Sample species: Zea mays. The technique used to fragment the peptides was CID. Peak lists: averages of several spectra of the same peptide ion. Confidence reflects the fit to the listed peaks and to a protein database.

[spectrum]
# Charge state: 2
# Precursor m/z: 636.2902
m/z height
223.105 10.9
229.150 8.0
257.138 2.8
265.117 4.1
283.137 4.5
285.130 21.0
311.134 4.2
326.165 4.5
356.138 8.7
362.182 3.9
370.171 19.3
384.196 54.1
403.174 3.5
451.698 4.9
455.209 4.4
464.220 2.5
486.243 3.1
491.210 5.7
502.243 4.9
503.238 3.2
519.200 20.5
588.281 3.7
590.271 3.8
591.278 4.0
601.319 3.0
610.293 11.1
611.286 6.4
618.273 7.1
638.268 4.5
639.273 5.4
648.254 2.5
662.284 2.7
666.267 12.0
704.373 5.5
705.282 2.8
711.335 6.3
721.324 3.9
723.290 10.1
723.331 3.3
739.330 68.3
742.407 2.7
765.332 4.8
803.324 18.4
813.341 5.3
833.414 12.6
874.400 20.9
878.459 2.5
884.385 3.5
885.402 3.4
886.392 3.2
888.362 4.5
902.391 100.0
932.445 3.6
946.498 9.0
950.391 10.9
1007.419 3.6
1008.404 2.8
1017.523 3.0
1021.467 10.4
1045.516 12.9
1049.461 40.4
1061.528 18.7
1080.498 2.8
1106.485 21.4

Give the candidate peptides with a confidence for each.
- FHVPEEYFGF (prob. 0.99)

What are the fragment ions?
223.105 [y2] | 257.138 [a2] | 283.137 [int(YF-CO)] | 285.130 [b2] | 311.134 [int(YF)] | 326.165 [int(VPE)] | 356.138 [int(PEE)] | 370.171 [y3] | 384.196 [b3] | 451.698 [b7^2] | 455.209 [int(VPEE)] | 519.200 [int(PEEY)] | 610.293 [b5] | 611.286 [b5+i] | 662.284 [y5] | 666.267 [int(PEEYF)] | 711.335 [a6] | 721.324 [b6-H2O] | 723.290 [int(PEEYFG)] | 739.330 [b6] | 874.400 [a7] | 884.385 [b7-H2O] | 885.402 [b7-H2O+i] | 886.392 [b7-H2O+2i] | 888.362 [y7] | 902.391 [b7] | 1021.467 [a8] | 1049.461 [b8] | 1106.485 [b9]

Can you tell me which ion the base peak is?
m/z 902.391 represents b7, namely the first 7 residues (FHVPEEY), charge 1+.

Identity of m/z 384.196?
Ion: b3. m/z: 384.196. Corresponds to the first 3 residues (FHV), charge 1+.